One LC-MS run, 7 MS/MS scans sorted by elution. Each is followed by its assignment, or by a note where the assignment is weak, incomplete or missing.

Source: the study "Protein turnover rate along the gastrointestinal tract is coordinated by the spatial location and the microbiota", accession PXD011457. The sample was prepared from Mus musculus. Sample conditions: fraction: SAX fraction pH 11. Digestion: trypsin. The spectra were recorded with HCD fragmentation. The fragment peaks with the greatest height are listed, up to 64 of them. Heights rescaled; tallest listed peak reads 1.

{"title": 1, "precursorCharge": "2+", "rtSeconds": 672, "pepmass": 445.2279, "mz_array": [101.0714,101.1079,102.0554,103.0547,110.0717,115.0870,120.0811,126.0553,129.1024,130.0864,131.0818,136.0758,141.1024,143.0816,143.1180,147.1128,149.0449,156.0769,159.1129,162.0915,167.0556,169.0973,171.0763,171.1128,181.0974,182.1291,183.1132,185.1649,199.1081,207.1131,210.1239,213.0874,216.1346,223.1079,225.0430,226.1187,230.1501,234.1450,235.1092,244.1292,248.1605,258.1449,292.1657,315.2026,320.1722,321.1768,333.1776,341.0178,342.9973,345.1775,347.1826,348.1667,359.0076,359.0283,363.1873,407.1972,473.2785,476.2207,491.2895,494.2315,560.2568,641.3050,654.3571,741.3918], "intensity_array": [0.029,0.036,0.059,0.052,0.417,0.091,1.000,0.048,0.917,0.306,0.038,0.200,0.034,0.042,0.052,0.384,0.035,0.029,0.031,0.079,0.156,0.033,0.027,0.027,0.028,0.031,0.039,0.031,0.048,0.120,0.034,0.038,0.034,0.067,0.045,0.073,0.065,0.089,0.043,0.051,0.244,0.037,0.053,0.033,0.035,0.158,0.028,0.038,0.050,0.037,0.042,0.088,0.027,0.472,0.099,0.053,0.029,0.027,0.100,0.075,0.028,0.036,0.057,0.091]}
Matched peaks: 101.1079: immonium K, 120.0811: immonium F, 129.1024: y(1)-H2O, 130.0864: y(1)-NH3, 136.0758: immonium Y, 147.1128: y(1), 207.1131: a(2), 230.1501: y(2)-H2O, 235.1092: b(2), 248.1605: y(2), 345.1775: y(3)-H2O, 363.1873: y(3), 407.1972: int. YKD, 473.2785: y(4)-H2O, 491.2895: y(4), 494.2315: int. SYKD, 641.3050: b(5), 654.3571: y(5), 741.3918: y(6)
Assignment: FSYKDTK at M+1
Assignment confidence: confident, 99%
Bond coverage: 6 of 6
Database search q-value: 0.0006
Protein match: LIM domain only 7 (Lmo7, A0AAQ4VMW3)
Taxon: Mus musculus

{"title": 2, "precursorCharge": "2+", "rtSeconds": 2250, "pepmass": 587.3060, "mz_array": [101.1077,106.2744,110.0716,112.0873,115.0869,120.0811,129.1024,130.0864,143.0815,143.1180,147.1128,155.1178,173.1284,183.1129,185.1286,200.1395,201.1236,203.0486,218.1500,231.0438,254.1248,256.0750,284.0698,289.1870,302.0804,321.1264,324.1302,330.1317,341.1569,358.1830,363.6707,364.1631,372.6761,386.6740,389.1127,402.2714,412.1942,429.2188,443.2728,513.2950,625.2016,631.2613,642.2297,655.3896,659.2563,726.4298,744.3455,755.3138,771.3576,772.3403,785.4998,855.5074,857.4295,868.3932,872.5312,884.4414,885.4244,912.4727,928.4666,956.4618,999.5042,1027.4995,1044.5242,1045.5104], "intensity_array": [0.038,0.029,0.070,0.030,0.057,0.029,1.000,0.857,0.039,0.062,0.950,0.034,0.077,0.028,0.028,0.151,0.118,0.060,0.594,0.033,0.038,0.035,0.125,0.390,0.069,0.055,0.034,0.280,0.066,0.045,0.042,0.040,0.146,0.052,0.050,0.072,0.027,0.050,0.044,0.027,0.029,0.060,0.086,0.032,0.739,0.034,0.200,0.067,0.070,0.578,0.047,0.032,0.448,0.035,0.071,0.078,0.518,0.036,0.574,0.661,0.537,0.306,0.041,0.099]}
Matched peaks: 101.1077: immonium K, 112.0873: immonium R-NH3, 115.0869: int. AA-CO, 129.1024: y(1)-H2O, 130.0864: y(1)-NH3, 143.0815: int. AA, 147.1128: y(1), 185.1286: int. IA, 200.1395: y(2)-H2O, 201.1236: y(2)-NH3, 203.0486: a(2), 218.1500: y(2), 231.0438: b(2), 284.0698: b(3)-H2O, 289.1870: y(3), 302.0804: b(3), 321.1264: b(6)-H2O 2+, 330.1317: b(6) 2+, 358.1830: int. SNR, 386.6740: b(7) 2+, 389.1127: b(4), 402.2714: y(4), 429.2188: int. ASNR, 631.2613: a(6), 642.2297: b(6)-NH3, 659.2563: b(6), 744.3455: a(7), 755.3138: b(7)-NH3, 772.3403: b(7), 785.4998: y(7), 855.5074: y(8)-NH3, 857.4295: a(8), 868.3932: b(8)-NH3, 872.5312: y(8), 885.4244: b(8), 928.4666: a(9), 956.4618: b(9), 999.5042: a(10), 1027.4995: b(10)
Assignment: C(+39.99)SASNRIIAAK
Assignment confidence: likely, 70%

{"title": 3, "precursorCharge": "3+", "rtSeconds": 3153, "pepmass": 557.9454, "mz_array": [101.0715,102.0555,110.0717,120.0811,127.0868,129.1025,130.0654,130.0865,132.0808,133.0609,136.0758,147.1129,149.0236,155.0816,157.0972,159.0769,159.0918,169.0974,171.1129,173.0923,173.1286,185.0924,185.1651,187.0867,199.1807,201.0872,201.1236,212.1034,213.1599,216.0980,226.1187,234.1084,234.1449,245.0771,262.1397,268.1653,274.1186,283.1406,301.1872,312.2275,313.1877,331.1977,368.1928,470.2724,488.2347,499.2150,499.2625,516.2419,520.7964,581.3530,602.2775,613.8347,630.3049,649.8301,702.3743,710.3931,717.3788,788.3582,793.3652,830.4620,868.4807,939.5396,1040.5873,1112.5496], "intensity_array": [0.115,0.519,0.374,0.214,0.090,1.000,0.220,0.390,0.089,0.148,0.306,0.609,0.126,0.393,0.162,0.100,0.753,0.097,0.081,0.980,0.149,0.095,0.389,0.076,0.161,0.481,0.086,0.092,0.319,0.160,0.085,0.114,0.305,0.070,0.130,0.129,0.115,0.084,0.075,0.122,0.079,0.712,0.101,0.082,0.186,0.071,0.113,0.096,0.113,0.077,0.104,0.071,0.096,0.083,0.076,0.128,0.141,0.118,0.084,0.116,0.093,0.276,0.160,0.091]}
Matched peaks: 102.0555: immonium E, 129.1025: y(1)-H2O, 130.0865: y(1)-NH3, 147.1129: y(1), 157.0972: y(3)-H2O 2+, 159.0918: immonium W, 173.0923: a(2), 201.0872: b(2), 234.1449: y(2), 268.1653: int. GPI, 313.1877: y(3)-H2O, 331.1977: y(3), 470.2724: y(10) 2+, 520.7964: y(11) 2+, 613.8347: y(12) 2+, 939.5396: y(10), 1040.5873: y(11)
Assignment: AEEDWTGAGRGPIPSK at M+1
Assignment confidence: probable, 90%
Bond coverage: 7 of 15
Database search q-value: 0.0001

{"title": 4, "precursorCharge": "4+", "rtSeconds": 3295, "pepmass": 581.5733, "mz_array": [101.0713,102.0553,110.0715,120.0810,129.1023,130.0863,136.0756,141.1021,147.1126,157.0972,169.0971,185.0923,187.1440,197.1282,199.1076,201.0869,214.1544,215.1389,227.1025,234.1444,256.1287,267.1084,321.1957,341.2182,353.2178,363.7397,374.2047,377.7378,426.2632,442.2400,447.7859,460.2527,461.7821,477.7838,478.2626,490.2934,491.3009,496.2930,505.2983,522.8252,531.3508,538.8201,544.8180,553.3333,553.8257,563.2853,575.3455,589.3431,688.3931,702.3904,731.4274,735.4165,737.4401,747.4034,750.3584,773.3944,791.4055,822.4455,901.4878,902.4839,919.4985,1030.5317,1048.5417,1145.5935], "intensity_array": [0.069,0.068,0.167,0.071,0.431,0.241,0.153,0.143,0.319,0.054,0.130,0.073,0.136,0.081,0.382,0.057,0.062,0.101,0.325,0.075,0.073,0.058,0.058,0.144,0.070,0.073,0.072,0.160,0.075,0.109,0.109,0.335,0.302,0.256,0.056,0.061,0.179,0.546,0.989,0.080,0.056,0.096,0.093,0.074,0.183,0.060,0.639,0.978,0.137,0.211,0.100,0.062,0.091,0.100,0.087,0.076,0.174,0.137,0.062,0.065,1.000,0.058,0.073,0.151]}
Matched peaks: 101.0713: immonium Q, 102.0553: immonium E, 129.1023: y(1)-H2O, 130.0863: y(1)-NH3, 136.0756: immonium Y, 141.1021: int. PA-CO, 147.1126: y(1), 157.0972: int. SP-CO, 169.0971: int. PA, 185.0923: int. SP, 199.1076: int. PE-CO, 227.1025: int. PE, 256.1287: int. PAS, 321.1957: b(5) 2+, 377.7378: b(6) 2+, 426.2632: b(7) 2+, 442.2400: int. PSTR, 460.2527: y(8) 2+, 461.7821: b(8) 2+, 478.2626: y(4), 496.2930: b(4)-NH3, 505.2983: b(9) 2+, 544.8180: b(10)-H2O 2+, 553.8257: b(10) 2+, 589.3431: b(11) 2+, 702.3904: b(13) 2+, 735.4165: y(6), 737.4401: b(6)-NH3, 822.4455: y(7), 901.4878: y(8)-H2O, 902.4839: y(8)-H2O M+1, 919.4985: y(8), 1030.5317: y(9)-H2O, 1048.5417: y(9), 1145.5935: y(10)
Assignment: RRSLQLPASPAPEPSTRPAYK at M+1
Assignment confidence: confident, 99%
Bond coverage: 13 of 20
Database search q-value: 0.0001
Protein match: Pleckstrin homology domain-containing family A member 6 (Plekha6, Q7TQG1)
Taxon: Mus musculus

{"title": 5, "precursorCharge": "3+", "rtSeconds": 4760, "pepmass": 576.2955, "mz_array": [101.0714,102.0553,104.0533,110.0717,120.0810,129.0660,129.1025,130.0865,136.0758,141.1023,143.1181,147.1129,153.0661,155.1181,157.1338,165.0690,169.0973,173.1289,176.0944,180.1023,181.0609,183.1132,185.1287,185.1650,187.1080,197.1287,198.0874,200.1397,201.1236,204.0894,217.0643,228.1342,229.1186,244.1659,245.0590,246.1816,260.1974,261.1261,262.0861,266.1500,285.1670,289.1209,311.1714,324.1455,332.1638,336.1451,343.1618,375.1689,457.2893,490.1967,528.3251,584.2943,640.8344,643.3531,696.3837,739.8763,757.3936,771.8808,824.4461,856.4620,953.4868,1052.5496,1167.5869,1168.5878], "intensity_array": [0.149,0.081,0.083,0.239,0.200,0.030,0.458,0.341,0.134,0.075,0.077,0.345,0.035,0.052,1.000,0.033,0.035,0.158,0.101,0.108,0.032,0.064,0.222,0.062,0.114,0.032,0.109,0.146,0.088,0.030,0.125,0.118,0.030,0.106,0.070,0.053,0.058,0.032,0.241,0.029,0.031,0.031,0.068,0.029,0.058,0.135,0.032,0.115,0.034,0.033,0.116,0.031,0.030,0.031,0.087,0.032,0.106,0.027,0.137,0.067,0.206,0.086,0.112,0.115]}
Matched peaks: 101.0714: immonium Q, 102.0553: immonium E, 104.0533: immonium M, 129.1025: y(1)-H2O, 130.0865: y(1)-NH3, 136.0758: immonium Y, 147.1129: y(1), 157.1338: a(2), 185.1287: b(2), 200.1397: int. NL-CO, 201.1236: int. LD-CO, 228.1342: int. NL, 229.1186: int. LD, 246.1816: y(2), 261.1261: int. IM(+15.99), 262.0861: int. M(+15.99)N, 332.1638: b(3), 343.1618: int. NLD, 375.1689: int. IM(+15.99)N, 490.1967: int. M(+15.99)NLD, 584.2943: y(9) 2+, 640.8344: y(10) 2+, 696.3837: y(5), 824.4461: y(6), 953.4868: y(7), 1052.5496: y(8), 1167.5869: y(9), 1168.5878: y(9) M+1
Assignment: AIM(+15.99)NLDVEQYRMVK at M+1
Assignment confidence: confident, 99%
Bond coverage: 10 of 13
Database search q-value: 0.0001
Protein match: Glycerol-3-phosphate dehydrogenase, mitochondrial (Gpd2, Q64521)
Taxon: Mus musculus

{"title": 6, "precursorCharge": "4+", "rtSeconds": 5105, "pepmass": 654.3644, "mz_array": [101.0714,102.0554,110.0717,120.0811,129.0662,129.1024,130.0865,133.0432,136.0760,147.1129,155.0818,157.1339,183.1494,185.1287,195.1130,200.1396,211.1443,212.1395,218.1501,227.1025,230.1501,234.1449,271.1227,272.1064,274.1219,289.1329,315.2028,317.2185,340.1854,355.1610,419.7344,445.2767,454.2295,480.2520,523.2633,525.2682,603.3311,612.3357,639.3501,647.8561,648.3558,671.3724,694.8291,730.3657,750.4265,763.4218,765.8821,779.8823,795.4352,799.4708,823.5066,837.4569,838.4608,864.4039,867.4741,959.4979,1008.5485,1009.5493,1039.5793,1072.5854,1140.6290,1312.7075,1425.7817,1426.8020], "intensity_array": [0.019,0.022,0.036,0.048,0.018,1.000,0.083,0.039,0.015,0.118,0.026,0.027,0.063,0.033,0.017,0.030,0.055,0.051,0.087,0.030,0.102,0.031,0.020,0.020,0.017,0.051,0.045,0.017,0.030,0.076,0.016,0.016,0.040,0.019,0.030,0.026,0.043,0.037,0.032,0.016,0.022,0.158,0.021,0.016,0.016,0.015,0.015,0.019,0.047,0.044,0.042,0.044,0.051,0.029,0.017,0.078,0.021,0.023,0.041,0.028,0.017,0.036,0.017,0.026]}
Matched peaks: 101.0714: immonium Q, 102.0554: immonium E, 129.1024: y(1)-H2O, 130.0865: y(1)-NH3, 133.0432: immonium C(cam), 147.1129: y(1), 200.1396: y(2)-H2O, 212.1395: b(2)-H2O, 218.1501: y(2), 230.1501: b(2), 317.2185: y(3), 340.1854: int. PLE, 355.1610: int. PEQ, 445.2767: y(4), 454.2295: int. PEQV, 480.2520: y(8) 2+, 525.2682: int. PEQVA, 648.3558: b(17) 3+, 671.3724: y(6), 795.4352: y(21) 3+, 799.4708: y(7), 959.4979: y(8), 1072.5854: y(9)
Assignment: TKPLETRLISETTAIC(+57.02)KPEQVAK at M+1
Assignment confidence: probable, 90%
Bond coverage: 9 of 22
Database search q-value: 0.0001
Protein match: 3-ketodihydrosphingosine reductase (Kdsr, Q6GV12)
Taxon: Mus musculus

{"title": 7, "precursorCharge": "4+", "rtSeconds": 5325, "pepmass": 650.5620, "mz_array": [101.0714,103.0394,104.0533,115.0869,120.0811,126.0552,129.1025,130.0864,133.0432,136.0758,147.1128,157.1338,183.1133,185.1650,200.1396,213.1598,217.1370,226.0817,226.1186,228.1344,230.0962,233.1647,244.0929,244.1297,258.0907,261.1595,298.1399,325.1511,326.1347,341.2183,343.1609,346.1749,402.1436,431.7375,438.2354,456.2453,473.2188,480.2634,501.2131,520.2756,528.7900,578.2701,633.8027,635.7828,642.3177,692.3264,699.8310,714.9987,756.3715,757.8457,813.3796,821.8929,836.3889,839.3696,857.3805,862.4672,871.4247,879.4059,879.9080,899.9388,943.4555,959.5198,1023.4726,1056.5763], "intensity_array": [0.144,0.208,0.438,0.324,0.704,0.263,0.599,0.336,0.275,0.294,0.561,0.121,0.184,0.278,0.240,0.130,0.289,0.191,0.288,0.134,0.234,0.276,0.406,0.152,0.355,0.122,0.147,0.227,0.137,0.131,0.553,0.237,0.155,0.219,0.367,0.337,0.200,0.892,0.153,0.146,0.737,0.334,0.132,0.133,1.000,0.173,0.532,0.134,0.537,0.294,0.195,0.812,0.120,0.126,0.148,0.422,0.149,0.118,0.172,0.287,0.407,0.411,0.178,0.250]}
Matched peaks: 101.0714: a(1), 104.0533: immonium M, 120.0811: immonium F, 129.1025: y(1)-H2O, 130.0864: y(1)-NH3, 133.0432: immonium C(cam), 147.1128: y(1), 185.1650: int. VL-CO, 213.1598: int. VL, 226.0817: b(2)-H2O, 226.1186: int. SGV-H2O, 230.0962: int. PC(+57.02)-CO, 244.0929: b(2), 244.1297: int. SGV, 258.0907: int. PC(+57.02), 325.1511: b(3)-H2O, 326.1347: b(3)-NH3, 343.1609: b(3), 402.1436: int. PC(+57.02)SG, 438.2354: b(4)-H2O, 456.2453: b(4), 501.2131: int. PC(+57.02)SGV, 633.8027: y(11)-NH3 2+, 642.3177: y(11) 2+, 699.8310: y(12) 2+, 714.9987: y(19) 3+, 756.3715: y(13) 2+, 813.3796: y(14)-NH3 2+, 821.8929: y(14) 2+, 839.3696: b(8)-H2O, 857.3805: b(8), 871.4247: y(15) 2+, 899.9388: y(16) 2+, 943.4555: y(17) 2+, 1023.4726: y(18) 2+
Assignment: QDVLPC(+57.02)SGVMLDGTSRFSC(+57.02)RGQK at M+1
Assignment confidence: confident, 99%
Bond coverage: 12 of 22
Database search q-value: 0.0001
Protein match: Alcohol dehydrogenase 6A (class V) (Adh6a, E9Q5Z6)
Taxon: Mus musculus